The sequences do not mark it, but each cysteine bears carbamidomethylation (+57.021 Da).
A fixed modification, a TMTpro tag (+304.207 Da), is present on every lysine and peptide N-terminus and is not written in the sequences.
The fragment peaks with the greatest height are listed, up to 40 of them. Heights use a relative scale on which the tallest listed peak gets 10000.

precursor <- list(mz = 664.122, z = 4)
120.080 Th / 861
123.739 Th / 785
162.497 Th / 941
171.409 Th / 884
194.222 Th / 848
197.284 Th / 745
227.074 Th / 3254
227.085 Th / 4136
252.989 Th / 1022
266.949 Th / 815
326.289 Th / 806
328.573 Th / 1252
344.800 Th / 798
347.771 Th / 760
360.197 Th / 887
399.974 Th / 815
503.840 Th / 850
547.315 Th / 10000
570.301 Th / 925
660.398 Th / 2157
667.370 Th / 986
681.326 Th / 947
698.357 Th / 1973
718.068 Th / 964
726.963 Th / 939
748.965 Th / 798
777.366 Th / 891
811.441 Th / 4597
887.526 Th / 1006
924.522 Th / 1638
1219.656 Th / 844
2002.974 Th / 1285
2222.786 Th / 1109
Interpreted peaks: {"b2": 547.32, "y7": 811.44, "b3": 660.40, "y6": 698.36, "y8": 924.52, "b5": 887.53, "y6-NH3": 681.33, "y5": 570.30, "y3": 360.20}
Top candidate: NQILNLTTDNANILLQID[-18.0106]NAR (prob. 40%)
Measured neutral mass: 2652.459 Da

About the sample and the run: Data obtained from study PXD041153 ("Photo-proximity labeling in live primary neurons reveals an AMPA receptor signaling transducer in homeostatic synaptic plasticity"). The sample was taken from Rattus norvegicus. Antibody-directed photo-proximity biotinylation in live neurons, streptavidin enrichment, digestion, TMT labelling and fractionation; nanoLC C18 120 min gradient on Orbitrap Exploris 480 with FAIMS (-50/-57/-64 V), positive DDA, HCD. Sample conditions: material: primary neurons. The proteins underwent trypsin digestion. The mass spectrometer was Orbitrap Exploris 480. Fragments with a clear isotope pattern were recalculated as singly charged ions.